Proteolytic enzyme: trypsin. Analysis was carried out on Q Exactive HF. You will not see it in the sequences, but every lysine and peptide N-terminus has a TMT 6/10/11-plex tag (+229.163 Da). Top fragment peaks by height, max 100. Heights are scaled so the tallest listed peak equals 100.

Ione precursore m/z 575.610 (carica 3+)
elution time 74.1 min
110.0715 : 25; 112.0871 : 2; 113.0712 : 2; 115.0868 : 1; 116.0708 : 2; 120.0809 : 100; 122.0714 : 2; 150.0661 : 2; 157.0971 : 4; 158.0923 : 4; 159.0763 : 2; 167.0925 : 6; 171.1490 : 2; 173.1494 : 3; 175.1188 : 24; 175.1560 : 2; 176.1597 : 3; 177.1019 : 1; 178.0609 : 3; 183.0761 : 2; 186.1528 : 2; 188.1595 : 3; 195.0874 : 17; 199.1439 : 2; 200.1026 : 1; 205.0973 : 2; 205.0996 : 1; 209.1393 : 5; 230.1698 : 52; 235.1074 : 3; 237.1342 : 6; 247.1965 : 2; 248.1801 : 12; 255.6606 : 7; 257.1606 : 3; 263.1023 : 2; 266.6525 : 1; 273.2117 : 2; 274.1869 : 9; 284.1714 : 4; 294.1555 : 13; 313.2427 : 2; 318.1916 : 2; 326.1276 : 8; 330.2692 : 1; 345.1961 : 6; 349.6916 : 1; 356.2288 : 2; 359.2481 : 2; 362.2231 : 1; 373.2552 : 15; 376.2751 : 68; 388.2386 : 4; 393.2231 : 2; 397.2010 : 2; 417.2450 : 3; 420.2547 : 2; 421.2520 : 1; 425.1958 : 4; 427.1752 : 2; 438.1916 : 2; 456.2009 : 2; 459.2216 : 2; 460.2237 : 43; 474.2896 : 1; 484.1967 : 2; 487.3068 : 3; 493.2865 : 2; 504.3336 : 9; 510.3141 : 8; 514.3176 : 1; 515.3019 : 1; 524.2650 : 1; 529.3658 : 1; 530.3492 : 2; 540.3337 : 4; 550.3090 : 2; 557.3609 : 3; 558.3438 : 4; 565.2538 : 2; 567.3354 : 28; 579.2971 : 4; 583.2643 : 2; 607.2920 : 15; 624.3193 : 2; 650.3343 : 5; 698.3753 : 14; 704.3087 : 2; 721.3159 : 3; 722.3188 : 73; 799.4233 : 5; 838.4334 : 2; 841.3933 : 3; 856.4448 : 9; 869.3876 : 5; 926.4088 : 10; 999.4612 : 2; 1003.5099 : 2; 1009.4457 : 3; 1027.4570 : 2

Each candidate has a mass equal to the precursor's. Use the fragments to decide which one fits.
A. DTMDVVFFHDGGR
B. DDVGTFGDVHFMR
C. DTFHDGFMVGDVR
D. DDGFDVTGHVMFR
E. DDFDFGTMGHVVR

E
Match counts for b and y ions: 2 for A, 3 for B, 3 for C, 3 for D and 19 for E.

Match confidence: 99%
Ions assigned: 175.1188 = y1, 274.1869 = y2, 373.2552 = y3, 510.3141 = y4, 255.6606 = y4²⁺, 567.3354 = y5, 284.1714 = y5²⁺, 698.3753 = y6, 349.6916 = y6²⁺, 799.4233 = y7, 856.4448 = y8, 1003.5099 = y9, 345.1961 = b1, 460.2237 = b2, 607.2920 = b3, 722.3188 = b4, 869.3876 = b5, 926.4088 = b6, 1027.4570 = b7, 158.0923 = y1-NH3, 257.1606 = y2-NH3, 356.2288 = y3-NH3, 493.2865 = y4-NH3, 550.3090 = y5-NH3, 838.4334 = y8-H2O, 704.3087 = b4-H2O, 1009.4457 = b7-H2O, 579.2971 = a3, 841.3933 = a5, 999.4612 = a7, 159.0763 = GT internal, 167.0925 = GH-CO internal, 171.1490 = VV-CO internal, 177.1019 = FG-CO internal, 195.0874 = GH internal, 199.1439 = VV internal, 205.0973 = FG internal, 209.1393 = HV-CO internal, 235.1074 = DF-CO internal, 237.1342 = HV internal, 263.1023 = DF internal, 294.1555 = GHV internal, 326.1276 = MGH internal, 393.2231 = GHVV internal, 425.1958 = MGHV internal, 427.1752 = TMGH internal, 110.0715 = H immonium, 112.0871 = R-NH3 immonium, 120.0809 = F immonium, 230.1698 = whole tag